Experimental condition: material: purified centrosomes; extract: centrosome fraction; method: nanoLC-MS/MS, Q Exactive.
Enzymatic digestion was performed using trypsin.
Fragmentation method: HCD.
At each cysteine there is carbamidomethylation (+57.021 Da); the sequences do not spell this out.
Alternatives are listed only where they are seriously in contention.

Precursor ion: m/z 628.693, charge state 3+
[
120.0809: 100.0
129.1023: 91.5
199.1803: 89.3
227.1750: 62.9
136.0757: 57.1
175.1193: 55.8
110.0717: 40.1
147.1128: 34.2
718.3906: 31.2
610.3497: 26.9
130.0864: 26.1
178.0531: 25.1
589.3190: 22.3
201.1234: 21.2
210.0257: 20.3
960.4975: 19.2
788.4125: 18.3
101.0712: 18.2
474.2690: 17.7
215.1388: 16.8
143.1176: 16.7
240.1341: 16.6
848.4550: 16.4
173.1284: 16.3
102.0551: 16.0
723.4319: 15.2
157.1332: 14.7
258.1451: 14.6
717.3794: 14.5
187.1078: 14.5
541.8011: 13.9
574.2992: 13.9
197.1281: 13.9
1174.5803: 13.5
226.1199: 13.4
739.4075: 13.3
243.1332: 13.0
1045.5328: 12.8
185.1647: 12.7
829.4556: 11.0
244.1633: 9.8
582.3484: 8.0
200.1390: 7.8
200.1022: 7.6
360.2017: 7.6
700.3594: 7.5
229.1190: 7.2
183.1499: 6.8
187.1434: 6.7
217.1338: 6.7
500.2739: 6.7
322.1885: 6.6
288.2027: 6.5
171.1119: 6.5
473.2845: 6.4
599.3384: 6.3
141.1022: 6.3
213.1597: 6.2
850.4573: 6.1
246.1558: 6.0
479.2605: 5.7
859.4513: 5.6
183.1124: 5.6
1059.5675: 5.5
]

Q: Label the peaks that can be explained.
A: y1 = 147.1128; y5 = 589.3190; y6 = 717.3794; y7 = 788.4125; y8 = 859.4513; y9 = 960.4975; y10 = 1059.5675; y15^2 = 829.4556; b2 = 227.1750; y1-H2O = 129.1023; y1-NH3 = 130.0864; y2-H2O = 258.1451; y4-H2O = 500.2739; a2 = 199.1803; imm. Q = 101.0712; imm. E = 102.0551

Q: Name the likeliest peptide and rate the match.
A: ILLLEKDVTAAQAELEK
Probability correct: 0.99

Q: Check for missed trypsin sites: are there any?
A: 1 in total, after K6.

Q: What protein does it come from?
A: CDK5 regulatory subunit-associated protein 2 (CDK5RAP2, Q96SN8), residues 164 to 180.